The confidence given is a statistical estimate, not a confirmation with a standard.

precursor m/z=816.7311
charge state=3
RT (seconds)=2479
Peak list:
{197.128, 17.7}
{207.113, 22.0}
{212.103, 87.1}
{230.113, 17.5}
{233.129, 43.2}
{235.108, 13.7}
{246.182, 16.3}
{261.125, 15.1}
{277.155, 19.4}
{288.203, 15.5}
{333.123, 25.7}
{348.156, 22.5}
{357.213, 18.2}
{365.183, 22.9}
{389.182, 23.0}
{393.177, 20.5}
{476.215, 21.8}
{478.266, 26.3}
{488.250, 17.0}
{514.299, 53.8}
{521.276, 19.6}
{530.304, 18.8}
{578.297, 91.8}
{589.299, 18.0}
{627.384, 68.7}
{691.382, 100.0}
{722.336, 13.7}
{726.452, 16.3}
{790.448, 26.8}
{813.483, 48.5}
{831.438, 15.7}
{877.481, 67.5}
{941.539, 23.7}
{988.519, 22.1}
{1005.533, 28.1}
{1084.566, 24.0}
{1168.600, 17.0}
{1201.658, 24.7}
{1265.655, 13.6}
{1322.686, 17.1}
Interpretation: GTAYLTDVGM(ox)TGPYQSVIGM(ox)QVK
Conf.: 0.99
Modified residues: oxidation on M10 and oxidation on M20 | Formula: C106H170N26O36S2 | Theoretical neutral mass: 2447.1712 Da | Share of listed intensity explained: 88% | Backbone bonds with an ion: 13 of 22 | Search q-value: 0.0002 | Protein: TIGR00282 family metallophosphoesterase (CT0357, Q8KFG9) | Location: 196-218
Peak labels: 246.182: y2, 521.276: y4, 578.297: y5, 691.382: y6, 790.448: y7, 877.481: y8, 1005.533: y9, 1168.600: y10, 1265.655: y11, 1322.686: y12, 230.113: b3, 393.177: b4, 722.336: b7, 357.213: y3-NH3, 514.299: y5-CH4SO, 627.384: y6-CH4SO, 726.452: y7-CH4SO, 813.483: y8-CH4SO, 941.539: y9-CH4SO, 988.519: y9-NH3, 1201.658: y11-CH4SO, 212.103: b3-H2O, 488.250: b5-H2O, 589.299: b6-H2O, 365.183: a4, 207.113: int(AY-CO), 233.129: int(PY-CO), 235.108: int(AY), 261.125: int(PY), 277.155: int(YL), 333.123: int(GM(ox)Q), 389.182: int(PYQ), 476.215: int(PYQS)

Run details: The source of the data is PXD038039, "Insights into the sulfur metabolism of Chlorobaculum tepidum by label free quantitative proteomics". The sample material stems from Chlorobaculum tepidum TLS. The sample: material: extracellular sulfur globules; time: 40 hours post incubation. The digest was prepared with trypsin. Fragmented using HCD.